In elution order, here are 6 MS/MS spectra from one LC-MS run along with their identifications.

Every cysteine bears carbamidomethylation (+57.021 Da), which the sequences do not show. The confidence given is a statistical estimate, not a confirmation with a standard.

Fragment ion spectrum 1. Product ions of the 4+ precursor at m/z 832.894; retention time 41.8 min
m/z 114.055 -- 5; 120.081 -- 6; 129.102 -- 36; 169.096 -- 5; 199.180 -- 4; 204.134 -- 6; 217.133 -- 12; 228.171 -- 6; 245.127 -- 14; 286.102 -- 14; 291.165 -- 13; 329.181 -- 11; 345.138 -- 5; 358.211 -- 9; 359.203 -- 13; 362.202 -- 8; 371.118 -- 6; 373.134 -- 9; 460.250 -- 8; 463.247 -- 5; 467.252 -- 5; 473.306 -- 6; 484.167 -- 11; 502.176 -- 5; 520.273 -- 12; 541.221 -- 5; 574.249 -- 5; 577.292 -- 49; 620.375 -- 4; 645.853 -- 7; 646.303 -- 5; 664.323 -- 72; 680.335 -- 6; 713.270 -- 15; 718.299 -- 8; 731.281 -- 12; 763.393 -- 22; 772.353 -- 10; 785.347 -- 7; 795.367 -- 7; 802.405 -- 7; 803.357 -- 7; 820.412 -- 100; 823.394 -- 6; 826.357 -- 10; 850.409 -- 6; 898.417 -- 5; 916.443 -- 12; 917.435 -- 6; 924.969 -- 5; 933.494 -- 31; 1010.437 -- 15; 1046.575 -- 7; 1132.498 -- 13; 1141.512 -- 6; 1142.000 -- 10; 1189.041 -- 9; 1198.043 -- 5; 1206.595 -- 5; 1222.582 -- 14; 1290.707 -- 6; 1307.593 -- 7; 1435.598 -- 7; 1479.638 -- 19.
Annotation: 120.081 [imm. F], 129.102 [y1-H2O], 204.134 [y2], 217.133 [PF-CO internal], 245.127 [PF internal], 291.165 [y3], 345.138 [SEQ internal], 358.211 [PFL internal], 362.202 [y4], 463.247 [y5], 467.252 [y11^2+], 520.273 [y6], 577.292 [y7], 645.853 [y14^2+], 664.323 [y8], 763.393 [y9], 802.405 [y10-H2O], 820.412 [y10], 933.494 [y11], 1046.575 [y12], 1290.707 [y14]
Putative IDs:
#1 M(+15.99)AGDSEQTLQNHQQPNGGEPFLIGVSGGTASGK 0.90
Monoisotopic mass: 3327.5426 Da
Cleavages seen: 12 of 32
Source protein: Uridine-cytidine kinase 2 (UCK2, Q9BZX2)

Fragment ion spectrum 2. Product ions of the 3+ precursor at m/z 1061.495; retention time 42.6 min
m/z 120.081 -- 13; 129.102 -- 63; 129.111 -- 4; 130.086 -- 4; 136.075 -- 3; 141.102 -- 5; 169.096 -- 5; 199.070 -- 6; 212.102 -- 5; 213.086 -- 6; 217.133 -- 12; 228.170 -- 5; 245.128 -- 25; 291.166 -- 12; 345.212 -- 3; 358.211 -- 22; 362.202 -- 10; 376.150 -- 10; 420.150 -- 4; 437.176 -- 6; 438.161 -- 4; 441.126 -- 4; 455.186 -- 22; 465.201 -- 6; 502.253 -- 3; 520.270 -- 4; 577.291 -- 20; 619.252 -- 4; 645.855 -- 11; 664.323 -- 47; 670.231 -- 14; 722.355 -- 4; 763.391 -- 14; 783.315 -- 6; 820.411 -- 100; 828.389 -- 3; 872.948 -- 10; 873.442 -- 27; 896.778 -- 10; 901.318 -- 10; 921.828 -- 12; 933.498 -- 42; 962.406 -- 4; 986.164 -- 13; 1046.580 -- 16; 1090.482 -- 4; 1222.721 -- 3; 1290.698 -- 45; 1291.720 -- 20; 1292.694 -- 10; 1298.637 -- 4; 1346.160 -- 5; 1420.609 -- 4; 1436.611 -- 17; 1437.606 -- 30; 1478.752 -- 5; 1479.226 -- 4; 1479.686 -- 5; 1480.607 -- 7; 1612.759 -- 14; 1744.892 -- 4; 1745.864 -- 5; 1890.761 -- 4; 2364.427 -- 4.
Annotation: 120.081 [imm. F], 129.102 [y1-H2O], 130.086 [y1-NH3], 213.086 [PN(+0.98) internal], 217.133 [PF-CO internal], 245.128 [PF internal], 291.166 [y3], 358.211 [PFL internal], 362.202 [y4], 520.270 [y6], 577.291 [y7], 645.855 [y14^2+], 664.323 [y8], 763.391 [y9], 820.411 [y10], 873.442 [y19^2+], 933.498 [y11], 1046.580 [y12], 1290.698 [y14], 1420.609 [b13-NH3], 1745.864 [y19]
Putative IDs:
#1 AGDSEQTLQNHQQPN(+0.98)GGEPFLIGVSGGTASGK 0.85
Monoisotopic mass: 3181.4912 Da
Cleavages seen: 11 of 31
Source protein: Uridine-cytidine kinase 2 (UCK2, Q9BZX2)

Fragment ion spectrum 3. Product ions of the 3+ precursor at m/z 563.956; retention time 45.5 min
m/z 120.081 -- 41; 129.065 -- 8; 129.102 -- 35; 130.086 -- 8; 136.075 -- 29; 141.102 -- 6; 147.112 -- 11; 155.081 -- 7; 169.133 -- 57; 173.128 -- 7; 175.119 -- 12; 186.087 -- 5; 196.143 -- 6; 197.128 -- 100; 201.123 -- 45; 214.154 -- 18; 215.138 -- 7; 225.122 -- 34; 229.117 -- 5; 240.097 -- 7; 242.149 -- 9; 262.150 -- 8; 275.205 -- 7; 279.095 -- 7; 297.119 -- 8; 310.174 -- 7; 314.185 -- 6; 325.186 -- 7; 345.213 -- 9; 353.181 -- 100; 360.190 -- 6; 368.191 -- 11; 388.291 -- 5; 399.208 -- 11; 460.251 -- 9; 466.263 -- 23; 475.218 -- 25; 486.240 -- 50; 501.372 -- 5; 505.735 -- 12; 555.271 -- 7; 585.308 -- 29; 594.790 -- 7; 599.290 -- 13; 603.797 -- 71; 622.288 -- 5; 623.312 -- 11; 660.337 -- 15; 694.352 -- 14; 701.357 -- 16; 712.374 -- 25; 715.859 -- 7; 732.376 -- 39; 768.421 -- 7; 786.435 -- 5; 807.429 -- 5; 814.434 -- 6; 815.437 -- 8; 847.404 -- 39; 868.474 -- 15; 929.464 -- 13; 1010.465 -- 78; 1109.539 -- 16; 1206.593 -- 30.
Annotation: 120.081 [imm. F], 136.075 [imm. Y], 169.133 [PV-CO internal], 175.119 [y1], 197.128 [PV internal], 214.154 [QI-CO internal], 215.138 [a2], 225.122 [b2-H2O], 242.149 [QI internal], 262.150 [y2], 279.095 [YD internal], 353.181 [b3-H2O], 360.190 [PVY internal], 399.208 [y3], 466.263 [b4-H2O], 475.218 [PVYD internal], 486.240 [y4], 505.735 [y8^2+], 555.271 [y9^2+], 585.308 [y5], 594.790 [y10-H2O^2+], 603.797 [y10^2+], 622.288 [PVYDF internal], 660.337 [y11^2+], 715.859 [y12-NH3^2+], 732.376 [y6], 847.404 [y7], 1010.465 [y8], 1109.539 [y9], 1206.593 [y10]
Putative IDs:
#1 (+42.01)-TVQIPVYDFVSHSR 0.99
Monoisotopic mass: 1688.8522 Da
Cleavages seen: 11 of 13
Source protein: Uridine-cytidine kinase 2 (UCK2, Q9BZX2)

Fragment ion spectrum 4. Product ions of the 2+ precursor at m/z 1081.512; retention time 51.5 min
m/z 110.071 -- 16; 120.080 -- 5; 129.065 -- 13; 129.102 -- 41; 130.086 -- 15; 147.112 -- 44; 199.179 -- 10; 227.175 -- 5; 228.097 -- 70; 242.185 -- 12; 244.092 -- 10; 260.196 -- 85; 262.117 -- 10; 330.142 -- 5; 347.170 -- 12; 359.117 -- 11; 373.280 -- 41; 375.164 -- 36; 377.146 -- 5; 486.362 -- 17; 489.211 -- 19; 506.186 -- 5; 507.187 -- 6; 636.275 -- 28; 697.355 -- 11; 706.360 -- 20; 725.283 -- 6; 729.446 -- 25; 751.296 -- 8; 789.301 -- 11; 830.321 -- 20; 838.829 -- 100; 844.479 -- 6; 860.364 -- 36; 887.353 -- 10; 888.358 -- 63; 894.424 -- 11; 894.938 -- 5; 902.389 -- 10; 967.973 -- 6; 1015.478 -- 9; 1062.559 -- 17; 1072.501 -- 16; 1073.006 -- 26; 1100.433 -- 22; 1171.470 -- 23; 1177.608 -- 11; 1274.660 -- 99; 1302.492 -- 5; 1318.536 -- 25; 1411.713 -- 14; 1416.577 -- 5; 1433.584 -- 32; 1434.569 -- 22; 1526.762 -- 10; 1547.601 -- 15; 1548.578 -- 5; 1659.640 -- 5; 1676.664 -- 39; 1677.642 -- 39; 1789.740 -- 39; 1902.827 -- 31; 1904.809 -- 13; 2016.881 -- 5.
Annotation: 110.071 [imm. H], 120.080 [imm. F], 129.102 [y1-H2O], 130.086 [y1-NH3], 147.112 [y1], 199.179 [LI-CO internal], 227.175 [LI internal], 228.097 [b2], 242.185 [y2-H2O], 244.092 [NE internal], 260.196 [y2], 262.117 [FN internal], 347.170 [a3], 359.117 [DNE internal], 373.280 [y3], 375.164 [b3], 377.146 [NFD internal], 486.362 [y4], 489.211 [b4], 506.186 [FDNE internal], 636.275 [b5], 697.355 [y12-H2O^2+], 706.360 [y12^2+], 729.446 [y6], 751.296 [b6], 830.321 [b14-NH3^2+], 838.829 [b14^2+], 844.479 [y7], 860.364 [a7], 888.358 [b7], 894.424 [y15^2+], 967.973 [y16^2+], 1072.501 [precursor-H2O^2+], 1073.006 [precursor-NH3^2+], 1100.433 [b9], 1171.470 [b10], 1177.608 [y10], 1274.660 [y11], 1318.536 [b11], 1411.713 [y12], 1433.584 [b12], 1526.762 [y13], 1547.601 [b13], 1659.640 [b14-NH3], 1676.664 [b14], 1789.740 [b15], 1902.827 [b16]
Putative IDs:
#1 (+42.01)-GQFNFDHPDAFDNELILK 0.99
Monoisotopic mass: 2161.0116 Da
Cleavages seen: 16 of 17
Source protein: Uridine-cytidine kinase 2 (UCK2, Q9BZX2)

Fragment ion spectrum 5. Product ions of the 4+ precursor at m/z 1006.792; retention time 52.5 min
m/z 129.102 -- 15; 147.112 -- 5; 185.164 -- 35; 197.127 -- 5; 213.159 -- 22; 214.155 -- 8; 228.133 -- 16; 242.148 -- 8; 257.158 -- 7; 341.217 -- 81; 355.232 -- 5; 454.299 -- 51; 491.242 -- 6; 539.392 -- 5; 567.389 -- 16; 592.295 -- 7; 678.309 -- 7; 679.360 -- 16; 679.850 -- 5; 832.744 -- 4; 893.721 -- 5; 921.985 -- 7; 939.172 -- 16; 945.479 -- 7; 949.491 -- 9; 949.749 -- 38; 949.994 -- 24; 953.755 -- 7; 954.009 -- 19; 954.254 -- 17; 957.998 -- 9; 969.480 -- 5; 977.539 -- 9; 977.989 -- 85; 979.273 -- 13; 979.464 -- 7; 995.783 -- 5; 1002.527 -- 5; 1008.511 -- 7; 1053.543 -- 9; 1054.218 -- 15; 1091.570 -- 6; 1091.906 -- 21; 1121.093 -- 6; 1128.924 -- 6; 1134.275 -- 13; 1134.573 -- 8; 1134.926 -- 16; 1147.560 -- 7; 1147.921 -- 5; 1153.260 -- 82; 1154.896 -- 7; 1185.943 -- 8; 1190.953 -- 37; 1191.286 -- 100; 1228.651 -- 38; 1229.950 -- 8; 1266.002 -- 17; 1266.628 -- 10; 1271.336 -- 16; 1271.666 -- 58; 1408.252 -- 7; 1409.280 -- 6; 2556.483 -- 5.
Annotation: 129.102 [y1-H2O], 147.112 [y1], 185.164 [a2], 213.159 [b2], 214.155 [QL-CO internal], 228.133 [VQ internal], 242.148 [QL internal], 257.158 [y2-H2O], 341.217 [b3], 355.232 [QLL internal], 454.299 [b4], 491.242 [y4], 539.392 [a5], 567.389 [b5], 592.295 [y5], 679.360 [y11^2+], 939.172 [y23^3+], 953.755 [y32^4+], 954.009 [y32^4+ 13C], 954.254 [y32^4+ 13C2], 977.539 [b9-H2O], 1002.527 [precursor-NH3^4+], 1053.543 [y26^3+], 1091.570 [y27^3+], 1091.906 [y27^3+ 13C], 1134.275 [y28^3+], 1153.260 [y29^3+], 1190.953 [y30^3+], 1191.286 [y30^3+ 13C], 1228.651 [y31^3+], 1271.336 [y32^3+], 1271.666 [y32^3+ 13C], 1408.252 [y23^2+]
Putative IDs:
#1 IVQLLGQNEVDYRQKQVVILSQDSFYRVLTSEQK 0.90
Monoisotopic mass: 4023.1429 Da
Cleavages seen: 12 of 33
Source protein: Uridine-cytidine kinase 2 (UCK2, Q9BZX2)

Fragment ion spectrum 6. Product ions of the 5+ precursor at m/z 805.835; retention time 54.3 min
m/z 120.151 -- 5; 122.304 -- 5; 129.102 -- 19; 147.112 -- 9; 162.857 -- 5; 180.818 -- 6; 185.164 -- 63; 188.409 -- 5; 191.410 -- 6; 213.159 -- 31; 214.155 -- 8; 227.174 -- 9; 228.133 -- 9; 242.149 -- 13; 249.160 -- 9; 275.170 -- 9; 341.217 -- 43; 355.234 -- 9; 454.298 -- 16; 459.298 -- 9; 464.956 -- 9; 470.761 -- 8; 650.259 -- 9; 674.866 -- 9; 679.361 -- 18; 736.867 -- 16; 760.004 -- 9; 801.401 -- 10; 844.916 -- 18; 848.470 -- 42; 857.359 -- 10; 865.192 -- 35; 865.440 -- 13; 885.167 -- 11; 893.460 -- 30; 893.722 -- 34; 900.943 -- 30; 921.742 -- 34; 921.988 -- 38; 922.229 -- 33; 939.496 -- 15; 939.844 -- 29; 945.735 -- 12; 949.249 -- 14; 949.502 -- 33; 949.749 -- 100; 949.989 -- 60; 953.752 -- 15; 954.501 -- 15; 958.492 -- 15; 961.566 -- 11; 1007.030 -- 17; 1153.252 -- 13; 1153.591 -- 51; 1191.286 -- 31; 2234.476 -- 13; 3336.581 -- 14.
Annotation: 129.102 [y1-H2O], 147.112 [y1], 185.164 [a2], 213.159 [b2], 275.170 [y2], 341.217 [b3], 355.234 [QLL internal], 454.298 [b4], 679.361 [y11^2+], 736.867 [y12^2+], 900.943 [y15^2+], 1007.030 [y17^2+], 1153.252 [y29^3+], 1153.591 [y29^3+ 13C]
Putative IDs:
#1 IVQLLGQNEVDYRQKQVVILSQDSFYRVLTSEQK at M+1 0.85
Monoisotopic mass: 4023.1429 Da
Cleavages seen: 10 of 33
Source protein: Uridine-cytidine kinase 2 (UCK2, Q9BZX2)

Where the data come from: Sampled organism(s): Homo sapiens. Proteolytic enzyme: trypsin. MS/MS fragmentation: HCD.